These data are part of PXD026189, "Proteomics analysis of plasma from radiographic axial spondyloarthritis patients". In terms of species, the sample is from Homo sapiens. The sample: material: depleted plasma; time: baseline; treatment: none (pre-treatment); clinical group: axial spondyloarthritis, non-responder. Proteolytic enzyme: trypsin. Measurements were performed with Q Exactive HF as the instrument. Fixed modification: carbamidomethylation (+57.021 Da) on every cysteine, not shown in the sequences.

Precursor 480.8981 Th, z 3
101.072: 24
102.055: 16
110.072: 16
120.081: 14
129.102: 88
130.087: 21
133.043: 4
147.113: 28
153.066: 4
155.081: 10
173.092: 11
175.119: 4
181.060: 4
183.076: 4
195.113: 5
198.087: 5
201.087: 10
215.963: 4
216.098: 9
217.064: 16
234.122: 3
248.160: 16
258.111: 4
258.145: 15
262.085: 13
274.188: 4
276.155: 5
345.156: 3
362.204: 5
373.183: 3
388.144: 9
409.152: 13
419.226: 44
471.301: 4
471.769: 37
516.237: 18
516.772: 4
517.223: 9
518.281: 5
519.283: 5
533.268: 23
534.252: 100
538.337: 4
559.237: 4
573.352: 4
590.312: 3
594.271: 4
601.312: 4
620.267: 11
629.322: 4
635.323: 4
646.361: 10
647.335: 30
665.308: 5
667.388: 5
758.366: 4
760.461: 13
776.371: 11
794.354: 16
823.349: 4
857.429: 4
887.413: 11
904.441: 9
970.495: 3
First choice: M[+15.9949]NFKQELN[+0.9840]GNTK [0.99]
PTMs: oxidation on M1 and deamidation on N8 | Chemical formula: C60H97N17O22S | Precursor error: +0.7 ppm | Bond coverage: 10 of 11 | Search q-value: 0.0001 | Observed mass: 1439.672 Da | Order not shown by the fragments: M1-N2
Assignments:
y1: 147.113
y2: 248.160
y3: 362.204
y4: 419.226
y5: 534.252
y6: 647.335
y7: 776.371
y8: 904.441
y9(2+): 516.772
y10(2+): 590.312
b2: 262.085
b3: 409.152
b5: 665.308
b6: 794.354
y1-18: 129.102
y1-17: 130.087
y3-17(2+): 173.092
y5-18: 516.237
y5-17: 517.223
y6-18: 629.322
y7-18: 758.366
y8-17: 887.413
b2-64: 198.087
b3-64: 345.156
b5-64: 601.312
NT internal: 216.098
QE internal: 258.111
N[+0.9840]GNT internal: 388.144
imm. Q: 101.072
imm. E: 102.055
imm. F: 120.081